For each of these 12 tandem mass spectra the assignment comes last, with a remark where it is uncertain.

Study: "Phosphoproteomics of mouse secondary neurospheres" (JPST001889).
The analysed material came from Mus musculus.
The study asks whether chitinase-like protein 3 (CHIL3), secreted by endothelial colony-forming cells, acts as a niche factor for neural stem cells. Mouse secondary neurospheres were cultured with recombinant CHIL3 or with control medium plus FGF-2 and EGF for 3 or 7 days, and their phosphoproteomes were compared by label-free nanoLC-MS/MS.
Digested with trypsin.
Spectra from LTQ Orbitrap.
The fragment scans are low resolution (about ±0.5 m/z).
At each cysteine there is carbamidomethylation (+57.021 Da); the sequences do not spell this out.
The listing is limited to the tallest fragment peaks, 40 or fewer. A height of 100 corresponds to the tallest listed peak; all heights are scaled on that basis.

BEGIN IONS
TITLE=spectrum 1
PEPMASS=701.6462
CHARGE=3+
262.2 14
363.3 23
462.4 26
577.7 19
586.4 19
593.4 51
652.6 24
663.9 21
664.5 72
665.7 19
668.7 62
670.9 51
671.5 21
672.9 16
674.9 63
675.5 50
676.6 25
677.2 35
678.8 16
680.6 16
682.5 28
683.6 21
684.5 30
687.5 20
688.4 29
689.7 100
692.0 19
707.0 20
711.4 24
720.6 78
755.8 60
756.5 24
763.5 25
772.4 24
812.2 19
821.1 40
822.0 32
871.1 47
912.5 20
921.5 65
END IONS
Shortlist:
1. RPAS(ph)PYGETDGEVAMVTSR, 95%
Fragment annotation:
262.2	y2
363.3	y3
462.4	y4
593.4	y5
664.5	y6
763.5	y7
577.7	b10²⁺
670.9	b12²⁺
720.6	b13²⁺
755.8	b14²⁺
871.1	b16²⁺
921.5	b17²⁺
671.5	b13-H3PO4²⁺
707.0	b14-H3PO4²⁺
772.4	b15-H3PO4²⁺
912.5	b17-H2O²⁺
711.4	b7-H3PO4 or b13-H2O²⁺
668.7	precursor-H3PO4³⁺
665.7	y6 M+1

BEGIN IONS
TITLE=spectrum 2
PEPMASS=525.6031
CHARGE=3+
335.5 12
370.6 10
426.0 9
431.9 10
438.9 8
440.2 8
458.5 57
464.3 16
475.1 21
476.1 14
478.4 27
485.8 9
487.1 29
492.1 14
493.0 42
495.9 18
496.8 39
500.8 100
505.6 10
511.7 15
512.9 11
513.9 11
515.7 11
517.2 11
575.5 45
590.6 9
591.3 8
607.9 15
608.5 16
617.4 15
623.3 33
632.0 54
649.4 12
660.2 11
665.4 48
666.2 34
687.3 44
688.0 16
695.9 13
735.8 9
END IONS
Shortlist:
1. SPQLSLSPRPTS(ph)PK, 80%
2. SPQLSLS(ph)PRPTSPK, 10%
3. SPQLSLSPRPT(ph)SPK, 10%
Fragment annotation under the best match:
431.9	y7²⁺
575.5	y10²⁺
632.0	y11²⁺
695.9	y12²⁺
496.8	y13³⁺
617.4	b12-H3PO4²⁺
493.0	precursor-H3PO4³⁺

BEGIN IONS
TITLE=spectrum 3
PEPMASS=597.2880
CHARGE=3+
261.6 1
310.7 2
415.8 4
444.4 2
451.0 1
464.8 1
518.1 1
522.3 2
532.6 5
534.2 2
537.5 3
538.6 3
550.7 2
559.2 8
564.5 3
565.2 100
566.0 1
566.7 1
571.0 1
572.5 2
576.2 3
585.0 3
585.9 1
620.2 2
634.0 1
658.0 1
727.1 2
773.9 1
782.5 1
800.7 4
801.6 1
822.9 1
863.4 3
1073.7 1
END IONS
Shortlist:
1. TRHQPPQGTHPPQT(ph)K, 55%
2. TRHQPPQGT(ph)HPPQTK, 35%
Fragment annotation under the best match:
620.2	b5

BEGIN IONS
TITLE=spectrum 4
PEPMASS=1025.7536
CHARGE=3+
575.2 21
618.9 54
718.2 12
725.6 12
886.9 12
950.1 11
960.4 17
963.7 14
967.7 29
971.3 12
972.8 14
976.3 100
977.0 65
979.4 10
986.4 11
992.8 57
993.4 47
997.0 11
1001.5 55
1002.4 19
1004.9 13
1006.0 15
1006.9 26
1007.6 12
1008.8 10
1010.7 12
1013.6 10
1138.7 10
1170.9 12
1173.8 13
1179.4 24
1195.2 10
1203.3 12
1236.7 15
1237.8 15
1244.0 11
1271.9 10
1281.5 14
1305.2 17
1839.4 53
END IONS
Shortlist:
1. AIQEYIDLS(ph)S(ph)DTEDVSPNCSSTVQEK, 15%
2. AIQEYIDLSS(ph)DT(ph)EDVSPNCSSTVQEK, 15%
3. AIQEYIDLSS(ph)DTEDVS(ph)PNCSSTVQEK, 10%
4. AIQEYIDLS(ph)SDT(ph)EDVSPNCSSTVQEK, 5%
Fragment annotation under the best match:
575.2	y10²⁺
618.9	y11²⁺
725.6	y13²⁺
1179.4	y20²⁺
718.2	b6
1839.4	b15
1237.8	b22-H3PO4²⁺
963.7	b17-H3PO4²⁺ or b16²⁺
1236.7	b21²⁺ or y11
992.8	precursor-H3PO4³⁺

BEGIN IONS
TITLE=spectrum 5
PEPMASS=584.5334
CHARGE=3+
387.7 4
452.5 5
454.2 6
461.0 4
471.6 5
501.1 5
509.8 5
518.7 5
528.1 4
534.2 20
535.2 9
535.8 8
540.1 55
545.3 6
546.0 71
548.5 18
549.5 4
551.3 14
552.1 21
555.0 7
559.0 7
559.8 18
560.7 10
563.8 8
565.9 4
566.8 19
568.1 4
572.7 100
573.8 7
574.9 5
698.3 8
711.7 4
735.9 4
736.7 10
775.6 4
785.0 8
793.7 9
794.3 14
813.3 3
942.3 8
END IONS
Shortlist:
1. ESLKEEDES(ph)DDDNM(ox), 60%
2. ES(ph)LKEEDESDDDNM(ox), 30%
Fragment annotation under the best match:
711.7	y11²⁺
736.7	b12²⁺
793.7	b13²⁺
698.3	b6-H2O
813.3	b7-H2O
572.7	b10-H3PO4²⁺
785.0	b13-H2O²⁺
552.1	precursor-H3PO4³⁺

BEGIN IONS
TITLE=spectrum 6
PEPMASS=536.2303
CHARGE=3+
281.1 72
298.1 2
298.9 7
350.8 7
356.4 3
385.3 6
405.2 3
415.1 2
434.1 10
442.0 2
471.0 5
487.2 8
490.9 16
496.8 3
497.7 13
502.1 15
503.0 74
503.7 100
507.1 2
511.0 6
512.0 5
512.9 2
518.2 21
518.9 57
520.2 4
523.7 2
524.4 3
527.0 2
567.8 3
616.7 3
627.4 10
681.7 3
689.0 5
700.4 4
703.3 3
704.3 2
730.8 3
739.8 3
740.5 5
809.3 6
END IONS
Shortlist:
1. RS(ph)SSELS(ph)PEVVEK, 40%
2. RSS(ph)SELS(ph)PEVVEK, 40%
3. RSSS(ph)ELS(ph)PEVVEK, 15%
Fragment annotation under the best match:
700.4	y6
350.8	y6²⁺
434.1	y7²⁺
490.9	y8²⁺
627.4	b5
740.5	b6
503.0	b8²⁺
730.8	b12²⁺
385.3	y7-H3PO4²⁺
442.0	y8-H3PO4²⁺
809.3	b7-H3PO4
405.2	b7-H3PO4²⁺
518.2	b9-H3PO4²⁺
503.7	precursor-H3PO4³⁺

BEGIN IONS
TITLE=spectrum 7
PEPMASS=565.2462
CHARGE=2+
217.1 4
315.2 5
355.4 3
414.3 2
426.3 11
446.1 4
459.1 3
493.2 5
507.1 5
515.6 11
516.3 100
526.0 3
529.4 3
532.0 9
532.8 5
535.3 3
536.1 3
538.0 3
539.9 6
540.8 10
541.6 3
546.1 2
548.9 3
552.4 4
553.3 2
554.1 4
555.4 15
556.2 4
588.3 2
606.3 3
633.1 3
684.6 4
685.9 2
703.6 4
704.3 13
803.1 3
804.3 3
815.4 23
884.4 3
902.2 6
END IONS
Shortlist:
1. VKVVEEMS(ph)E, 99%
Fragment annotation:
315.2	y2
446.1	y3
704.3	y5
902.2	y7
426.3	b4
555.4	b5
684.6	b6
815.4	b7
217.1	y2-H3PO4
606.3	y5-H3PO4
804.3	y7-H3PO4
516.3	precursor-H3PO4²⁺

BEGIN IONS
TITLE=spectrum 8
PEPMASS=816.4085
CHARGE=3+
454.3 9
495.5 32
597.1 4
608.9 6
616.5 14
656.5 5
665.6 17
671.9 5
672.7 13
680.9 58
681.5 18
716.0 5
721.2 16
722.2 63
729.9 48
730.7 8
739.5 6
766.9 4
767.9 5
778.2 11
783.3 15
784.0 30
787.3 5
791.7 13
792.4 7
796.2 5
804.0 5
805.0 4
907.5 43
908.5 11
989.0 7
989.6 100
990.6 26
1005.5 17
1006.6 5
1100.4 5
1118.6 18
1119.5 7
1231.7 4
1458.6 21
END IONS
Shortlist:
1. S(ph)PVLRADSVPNLEPSEESLVTK, 45%
2. SPVLRADS(ph)VPNLEPSEESLVTK, 40%
Fragment annotation under the best match:
989.6	y9
495.5	y9²⁺
1118.6	y10
722.2	y13²⁺
1005.5	b9
608.9	b11²⁺
665.6	b12²⁺
1458.6	b13
729.9	b13²⁺
778.2	b14²⁺
907.5	b9-H3PO4
656.5	b12-H2O²⁺
680.9	b13-H3PO4²⁺
616.5	y11²⁺ or b12-H3PO4²⁺
784.0	precursor-H3PO4³⁺
908.5	b9-H3PO4 M+1
990.6	y9 M+1
1006.6	b9 M+1
1119.5	y10 M+1

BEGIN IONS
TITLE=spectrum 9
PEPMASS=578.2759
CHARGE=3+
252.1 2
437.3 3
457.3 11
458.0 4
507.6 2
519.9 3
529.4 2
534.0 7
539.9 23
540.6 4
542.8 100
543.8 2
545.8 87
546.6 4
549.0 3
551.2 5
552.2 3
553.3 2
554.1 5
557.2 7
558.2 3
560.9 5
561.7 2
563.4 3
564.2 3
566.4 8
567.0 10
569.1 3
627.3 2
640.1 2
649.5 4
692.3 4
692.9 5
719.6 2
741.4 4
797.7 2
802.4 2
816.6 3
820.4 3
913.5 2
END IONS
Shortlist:
1. NHS(ph)GSRTPPVALSSSR, 60%
2. NHSGS(ph)RTPPVALSSSR, 20%
3. NHSGSRT(ph)PPVALSSSR, 15%
Fragment annotation under the best match:
816.6	y8
913.5	y9
457.3	y9²⁺
741.4	y14²⁺
252.1	b2
563.4	b5
820.4	b7
802.4	b7-H2O
545.8	precursor-H3PO4³⁺

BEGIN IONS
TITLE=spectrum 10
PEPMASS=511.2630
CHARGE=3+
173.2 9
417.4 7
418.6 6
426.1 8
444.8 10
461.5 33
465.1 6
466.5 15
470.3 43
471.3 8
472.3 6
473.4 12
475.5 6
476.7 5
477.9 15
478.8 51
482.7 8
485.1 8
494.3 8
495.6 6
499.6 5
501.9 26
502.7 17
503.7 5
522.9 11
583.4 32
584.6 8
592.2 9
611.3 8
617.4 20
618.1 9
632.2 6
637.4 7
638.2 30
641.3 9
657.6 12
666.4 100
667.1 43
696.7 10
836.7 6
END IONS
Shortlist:
1. TVSRS(ph)PQLLSAHR, 90%
2. TVS(ph)RSPQLLSAHR, 10%
Fragment annotation under the best match:
470.3	y4
583.4	y5
696.7	y6
461.5	y8²⁺
666.4	y11²⁺
444.8	y11³⁺
477.9	y12³⁺
611.3	b5
836.7	b7
475.5	b8²⁺
617.4	y11-H3PO4²⁺
657.6	y11-H2O²⁺
466.5	b8-H2O²⁺
482.7	b9-H3PO4²⁺
522.9	b9-H2O²⁺
173.2	a2
478.8	precursor-H3PO4³⁺
471.3	y4 M+1
584.6	y5 M+1

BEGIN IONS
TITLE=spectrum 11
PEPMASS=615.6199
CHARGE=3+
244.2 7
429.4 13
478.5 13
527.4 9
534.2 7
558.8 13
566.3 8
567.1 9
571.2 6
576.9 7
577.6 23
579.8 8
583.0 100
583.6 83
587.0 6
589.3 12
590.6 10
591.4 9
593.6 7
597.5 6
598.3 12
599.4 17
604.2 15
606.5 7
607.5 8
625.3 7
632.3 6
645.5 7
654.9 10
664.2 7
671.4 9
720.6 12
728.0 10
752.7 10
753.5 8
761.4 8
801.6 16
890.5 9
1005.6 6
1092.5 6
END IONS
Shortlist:
1. S(ph)RSVDKSDEELQFPK, 80%
2. SRS(ph)VDKSDEELQFPK, 15%
Fragment annotation under the best match:
244.2	y2
632.3	y5
890.5	y7
1005.6	y8
1092.5	y9
625.3	b5
478.5	b8²⁺
607.5	b10²⁺
664.2	b11²⁺
728.0	b12²⁺
801.6	b13²⁺
567.1	b14³⁺
527.4	b5-H3PO4
429.4	b8-H3PO4²⁺
598.3	b10-H2O²⁺
654.9	b11-H2O²⁺
583.0	precursor-H3PO4³⁺

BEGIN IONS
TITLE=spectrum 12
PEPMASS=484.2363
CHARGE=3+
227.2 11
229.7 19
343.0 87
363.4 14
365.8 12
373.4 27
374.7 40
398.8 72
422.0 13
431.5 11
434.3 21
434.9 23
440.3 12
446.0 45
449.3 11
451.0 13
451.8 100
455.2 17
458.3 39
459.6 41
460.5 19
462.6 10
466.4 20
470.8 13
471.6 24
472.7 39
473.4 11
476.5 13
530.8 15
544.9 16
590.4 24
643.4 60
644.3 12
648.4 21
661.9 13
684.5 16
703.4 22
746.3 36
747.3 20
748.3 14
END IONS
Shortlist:
1. KS(ph)HSLDLNISEK, 55%
2. KSHS(ph)LDLNISEK, 45%
Fragment annotation under the best match:
590.4	y5
703.4	y6
466.4	y8²⁺
661.9	y11²⁺
374.7	b6²⁺
431.5	b7²⁺
544.9	b9²⁺
365.8	b6-H2O²⁺
451.8	precursor-H3PO4³⁺